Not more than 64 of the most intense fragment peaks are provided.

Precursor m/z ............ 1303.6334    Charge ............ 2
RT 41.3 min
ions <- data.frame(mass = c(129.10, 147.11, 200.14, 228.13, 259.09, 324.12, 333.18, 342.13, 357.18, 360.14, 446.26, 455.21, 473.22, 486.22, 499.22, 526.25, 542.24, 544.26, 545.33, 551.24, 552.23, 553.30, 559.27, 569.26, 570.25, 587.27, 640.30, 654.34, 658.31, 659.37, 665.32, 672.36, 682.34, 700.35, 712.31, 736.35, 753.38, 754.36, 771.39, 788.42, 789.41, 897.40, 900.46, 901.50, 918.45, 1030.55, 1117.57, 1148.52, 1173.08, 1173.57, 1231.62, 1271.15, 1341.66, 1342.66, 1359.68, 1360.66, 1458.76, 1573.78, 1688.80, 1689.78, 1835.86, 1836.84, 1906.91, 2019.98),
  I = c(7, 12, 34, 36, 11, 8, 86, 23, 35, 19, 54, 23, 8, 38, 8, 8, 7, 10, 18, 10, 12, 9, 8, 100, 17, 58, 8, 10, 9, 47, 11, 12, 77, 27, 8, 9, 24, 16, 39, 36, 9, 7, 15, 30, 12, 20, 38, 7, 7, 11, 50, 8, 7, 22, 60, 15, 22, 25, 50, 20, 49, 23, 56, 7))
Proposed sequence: NIEETIAFDDVQNSELENVIGEK [high, 99%]
Mods: none | Chemical formula: C111H176N28O44 | Calculated mass: 2605.2395 Da | Precursor error: +4.9 ppm | Cleavages seen: 20 of 22 | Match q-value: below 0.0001 | From protein: Peptide chain release factor 3 (prfC, F0RA27) | Residues: 197-219 | Neutral mass: 2605.252 Da
Interpreted peaks:
y1	147.11
y3	333.18
y4	446.26
y5	545.33
y6	659.37
y7	788.42
y8	901.50
y9	1030.55
y10	1117.57
y11	1231.62
y12	1359.68
y13	1458.76
y14	1573.78
y15	1688.80
y16	1835.86
y17	1906.91
y18	2019.98
b2	228.13
b3	357.18
b4	486.22
b5	587.27
b6	700.35
b7	771.39
b8	918.45
b10	1148.52
y1-H2O	129.10
y12-H2O	1341.66
y12-NH3	1342.66
b5-H2O	569.26
b5-NH3	570.25
b6-H2O	682.34
b7-H2O	753.38
b7-NH3	754.36
b8-H2O	900.46
a2	200.14
a5	559.27
a6	672.36
EE internal	259.09
EET-H2O internal	342.13
EET internal	360.14
IEET internal	473.22

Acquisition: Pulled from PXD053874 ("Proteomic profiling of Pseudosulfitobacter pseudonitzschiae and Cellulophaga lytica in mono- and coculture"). Species listed for the study: Cellulophaga lytica and Pseudosulfitobacter pseudonitzschiae. Experimental condition: material: cells from agar colonies; medium: RMAR agar (1.2% agar). Protease for the digest: trypsin. MS instrument: Orbitrap Exploris 480 | fragmentation: HCD.